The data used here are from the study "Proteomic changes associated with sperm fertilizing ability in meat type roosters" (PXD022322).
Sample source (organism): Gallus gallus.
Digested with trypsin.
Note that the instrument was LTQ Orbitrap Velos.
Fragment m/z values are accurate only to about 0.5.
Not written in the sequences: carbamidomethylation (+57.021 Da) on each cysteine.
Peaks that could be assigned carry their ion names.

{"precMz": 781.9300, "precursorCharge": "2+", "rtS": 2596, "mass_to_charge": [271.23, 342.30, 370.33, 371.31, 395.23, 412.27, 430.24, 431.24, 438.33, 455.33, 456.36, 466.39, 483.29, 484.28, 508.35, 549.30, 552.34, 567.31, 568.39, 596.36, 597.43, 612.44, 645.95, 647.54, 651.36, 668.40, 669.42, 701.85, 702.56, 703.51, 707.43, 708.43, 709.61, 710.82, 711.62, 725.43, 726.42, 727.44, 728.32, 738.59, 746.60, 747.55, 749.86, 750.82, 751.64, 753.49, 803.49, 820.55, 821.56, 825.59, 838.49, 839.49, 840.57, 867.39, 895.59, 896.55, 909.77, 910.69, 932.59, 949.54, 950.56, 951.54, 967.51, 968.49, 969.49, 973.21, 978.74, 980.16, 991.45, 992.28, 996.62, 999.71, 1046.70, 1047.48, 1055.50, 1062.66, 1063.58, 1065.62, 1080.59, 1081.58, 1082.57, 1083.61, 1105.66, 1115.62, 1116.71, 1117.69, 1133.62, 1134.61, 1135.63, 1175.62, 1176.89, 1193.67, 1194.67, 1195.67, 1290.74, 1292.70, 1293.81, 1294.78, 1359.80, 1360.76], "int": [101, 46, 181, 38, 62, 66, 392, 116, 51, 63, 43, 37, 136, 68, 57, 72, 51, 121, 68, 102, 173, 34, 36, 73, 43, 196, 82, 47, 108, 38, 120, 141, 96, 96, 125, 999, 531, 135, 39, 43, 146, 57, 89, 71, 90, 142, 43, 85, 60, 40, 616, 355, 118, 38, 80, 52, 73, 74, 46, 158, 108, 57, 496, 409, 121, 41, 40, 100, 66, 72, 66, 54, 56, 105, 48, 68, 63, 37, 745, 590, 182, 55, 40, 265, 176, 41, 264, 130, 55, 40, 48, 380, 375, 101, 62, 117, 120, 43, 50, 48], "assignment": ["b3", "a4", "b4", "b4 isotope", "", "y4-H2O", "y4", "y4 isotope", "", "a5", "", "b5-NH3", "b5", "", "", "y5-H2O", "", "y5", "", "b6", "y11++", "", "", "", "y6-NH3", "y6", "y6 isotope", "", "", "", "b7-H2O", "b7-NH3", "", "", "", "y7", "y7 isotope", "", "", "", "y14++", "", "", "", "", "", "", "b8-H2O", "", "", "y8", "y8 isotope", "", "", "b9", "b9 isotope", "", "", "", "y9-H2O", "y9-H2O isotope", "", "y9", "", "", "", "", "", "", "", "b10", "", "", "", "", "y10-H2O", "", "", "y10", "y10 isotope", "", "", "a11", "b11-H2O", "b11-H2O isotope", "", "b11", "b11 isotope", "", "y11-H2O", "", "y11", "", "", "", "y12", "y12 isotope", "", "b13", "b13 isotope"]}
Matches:
1. AAQVILEIGTHPEGK [99%]
Monoisotopic mass: 1561.8464 Da; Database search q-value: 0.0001; Species: Gallus gallus; Neutral mass: 1561.845 Da